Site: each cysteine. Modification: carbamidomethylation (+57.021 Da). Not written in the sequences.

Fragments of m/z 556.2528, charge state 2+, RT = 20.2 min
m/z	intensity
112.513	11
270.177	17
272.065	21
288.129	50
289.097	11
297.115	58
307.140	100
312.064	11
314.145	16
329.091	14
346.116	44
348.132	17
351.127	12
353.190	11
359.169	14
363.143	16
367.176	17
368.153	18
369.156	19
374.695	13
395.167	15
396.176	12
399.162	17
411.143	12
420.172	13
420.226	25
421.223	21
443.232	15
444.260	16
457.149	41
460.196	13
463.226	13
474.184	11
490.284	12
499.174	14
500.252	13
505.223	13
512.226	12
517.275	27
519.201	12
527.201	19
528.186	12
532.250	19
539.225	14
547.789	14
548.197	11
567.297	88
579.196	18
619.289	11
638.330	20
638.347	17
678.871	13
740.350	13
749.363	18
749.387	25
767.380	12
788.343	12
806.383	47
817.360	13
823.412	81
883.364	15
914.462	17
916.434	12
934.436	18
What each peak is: 307.140 -> y2 +CK | 420.226 -> y3 +L | 567.297 -> y4 +F | 638.330 -> y5 +A | 823.412 -> y7 +GQ | 289.097 -> b2 +CQ | 346.116 -> b3 +G | 474.184 -> b4 +Q | 749.363 -> y6-NH3 | 806.383 -> y7-NH3 | 934.436 -> y8-NH3 | 272.065 -> b2-NH3 | 329.091 -> b3-NH3 | 457.149 -> b4-NH3 | 527.201 -> b5-H2O | 528.186 -> b5-NH3 | 788.343 -> b7-NH3 | 314.145 -> internal-QGQ
Match: CQGQAFLCK 99%
Calculated mass: 1110.4950 Da; Backbone bonds with an ion: 6 of 8; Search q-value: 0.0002; Order not fixed by the main ion series: C1-Q2, C8-K9

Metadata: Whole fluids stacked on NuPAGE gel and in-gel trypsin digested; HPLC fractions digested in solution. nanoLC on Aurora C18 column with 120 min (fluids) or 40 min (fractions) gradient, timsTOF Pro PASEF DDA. Digestion was done with trypsin. MS used: timsTOF Pro.